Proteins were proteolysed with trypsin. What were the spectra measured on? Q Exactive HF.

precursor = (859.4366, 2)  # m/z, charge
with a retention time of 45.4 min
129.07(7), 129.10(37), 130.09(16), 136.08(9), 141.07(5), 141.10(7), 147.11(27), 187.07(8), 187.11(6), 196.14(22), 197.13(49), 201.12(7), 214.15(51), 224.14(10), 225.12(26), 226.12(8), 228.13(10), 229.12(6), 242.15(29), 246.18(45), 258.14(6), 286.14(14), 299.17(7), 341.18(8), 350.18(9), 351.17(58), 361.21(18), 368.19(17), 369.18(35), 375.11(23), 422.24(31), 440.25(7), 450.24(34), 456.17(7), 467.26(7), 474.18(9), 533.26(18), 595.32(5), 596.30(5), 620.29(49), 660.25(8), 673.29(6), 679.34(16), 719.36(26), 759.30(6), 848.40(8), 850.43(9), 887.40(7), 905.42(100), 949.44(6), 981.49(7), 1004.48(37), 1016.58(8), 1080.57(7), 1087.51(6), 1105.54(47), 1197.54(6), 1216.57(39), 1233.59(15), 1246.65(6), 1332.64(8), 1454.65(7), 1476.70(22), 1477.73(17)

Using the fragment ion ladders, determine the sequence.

From precursor m/z 859.4366 and charge 2+, the neutral mass comes to 1716.859 Da.

Starting from water plus a proton (19.018), the y series reads from the C-terminus:
y1 147.11: +128.09 = K
y2 246.18: +99.07 = V
y3 361.21: +115.03 = D
y5 533.26: +172.05 = a gap consistent with D + G
y6 620.29: +87.03 = S
y7 719.36: +99.07 = V
y8 848.40: +129.04 = E
y9 905.42: +57.02 = G
y10 1004.48: +99.06 = V
y11 1105.54: +101.06 = T
y12 1233.59: +128.05 = Q
y(n) 1476.70: +243.11 = a gap consistent with D + K, or G + W
From the last y ion up to MH+: 241.17 = a gap consistent with K + L/I

b ions read from the N-terminal end; the starting point is a proton (1.007):
b2 242.15: +241.14 = a gap consistent with L/I + Q
b3 299.17: +57.02 = G

From b 299.17, y 1233.59 and the neutral mass: 186.11 = a gap consistent with S + V

These singly charged ions give only part of the sequence: (241.14 Da)G(186.11 Da)QTVGEVS(172.05 Da)DVK.

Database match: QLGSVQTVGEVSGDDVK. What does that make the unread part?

- QL: calculated 241.143, observed 241.14
- SV: calculated 186.100, observed 186.11
- GD: calculated 172.048, observed 172.05
Peptide mass: 1716.853 Da (calculated).

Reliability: firm, 99%
Fragment matches:
147.11 → y1+
246.18 → y2+
361.21 → y3+
533.26 → y5+
620.29 → y6+
719.36 → y7+
848.40 → y8+
905.42 → y9+
1004.48 → y10+
1105.54 → y11+
1233.59 → y12+
1476.70 → y15+
242.15 → b2+
299.17 → b3+
129.10 → y1-H2O+
130.09 → y1-NH3+
887.40 → y9-H2O+
1216.57 → y12-NH3+
224.14 → b2-H2O+
225.12 → b2-NH3+
368.19 → b4-H2O+
369.18 → b4-NH3+
467.26 → b5-H2O+
595.32 → b6-H2O+
596.30 → b6-NH3+
981.49 → b10-H2O+
1080.57 → b11-H2O+
214.15 → a2+
850.43 → precursor-H2O++
187.07 → internal GE
187.11 → internal SV
201.12 → internal TV
228.13 → internal VQ
229.12 → internal EV
258.14 → internal LGS
286.14 → internal VGE
375.11 → internal SGDD